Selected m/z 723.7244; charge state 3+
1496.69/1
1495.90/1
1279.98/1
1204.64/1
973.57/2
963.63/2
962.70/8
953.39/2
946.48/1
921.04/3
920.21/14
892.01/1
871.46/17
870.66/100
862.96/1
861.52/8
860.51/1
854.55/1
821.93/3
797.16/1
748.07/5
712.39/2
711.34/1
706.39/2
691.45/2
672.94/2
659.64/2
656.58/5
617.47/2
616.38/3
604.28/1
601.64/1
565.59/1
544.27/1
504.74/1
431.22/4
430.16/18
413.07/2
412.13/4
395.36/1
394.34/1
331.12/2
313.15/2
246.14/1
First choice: SDKVPPPRDLQFVEVTDVK [0.90]
Modified residues: none; Formula: C97H157N25O31; Monoisotopic mass: 2168.1477 Da; Matched intensity: 69%; Backbone bonds with an ion: 5 of 18; Source protein: Fibronectin (FN1, Q28275); Position in protein: 868-886; Taxon: Canis lupus; Observed mass: 2168.151 Da; Stretches of unproven order: S1-D2, P6-D17, V18-K19
What each peak is: b3 at 331.12, b4 at 430.16, b4 13C at 431.22, y17+++ at 656.58, y14++ at 821.93, y15-H2O++ at 861.52, y15++ at 870.66, y16++ at 920.21, b17++ at 962.70

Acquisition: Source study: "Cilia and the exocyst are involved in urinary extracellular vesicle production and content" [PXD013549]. Material from Canis lupus familiaris was analysed. The sample: strain: MDCK; material: extracellular vesicles from conditioned medium; medium: MEM with 5% exosome-depleted FBS; extract: ultracentrifugation pellet, tryptic digest. Cleaved with trypsin. Acquisition instrument: LTQ Orbitrap Elite. Expect fragment mass errors of up to 0.5 m/z.